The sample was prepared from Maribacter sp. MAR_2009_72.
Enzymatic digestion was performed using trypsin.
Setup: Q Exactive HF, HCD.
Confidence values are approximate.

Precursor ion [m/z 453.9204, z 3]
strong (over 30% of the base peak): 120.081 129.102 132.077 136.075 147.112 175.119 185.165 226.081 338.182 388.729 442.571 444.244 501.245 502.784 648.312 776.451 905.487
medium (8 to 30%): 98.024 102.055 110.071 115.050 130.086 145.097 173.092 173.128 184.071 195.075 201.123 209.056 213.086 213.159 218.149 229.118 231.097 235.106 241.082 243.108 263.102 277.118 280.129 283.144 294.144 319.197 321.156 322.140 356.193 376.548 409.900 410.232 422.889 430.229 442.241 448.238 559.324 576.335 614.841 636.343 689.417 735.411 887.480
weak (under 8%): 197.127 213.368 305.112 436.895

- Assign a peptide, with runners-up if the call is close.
  NQLVESLKETAK
How sure: 99%
Alternative assignments: none in contention

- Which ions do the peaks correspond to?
  129.102 y1-H2O
502.784 y9++
338.182 b3-H2O
444.244 y8-H2O++
905.487 y8
776.451 y7
147.112 y1
388.729 y7++
226.081 b2-NH3
559.324 y10++
243.108 b2
130.086 y1-NH3
448.238 y4
576.335 y5
201.123 y2-NH3
614.841 y11-NH3++
102.055 immonium E
887.480 y8-H2O
319.197 y3
689.417 y6
430.229 y4-H2O
356.193 b3
218.149 y2

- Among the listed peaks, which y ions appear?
  y1, y2, y3, y4, y5, y6, y7, y8, y9 and y10.

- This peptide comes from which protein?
  Ribonuclease Y (rny, A0ABY0UJQ2, Maribacter dokdonensis), residues 157 to 168.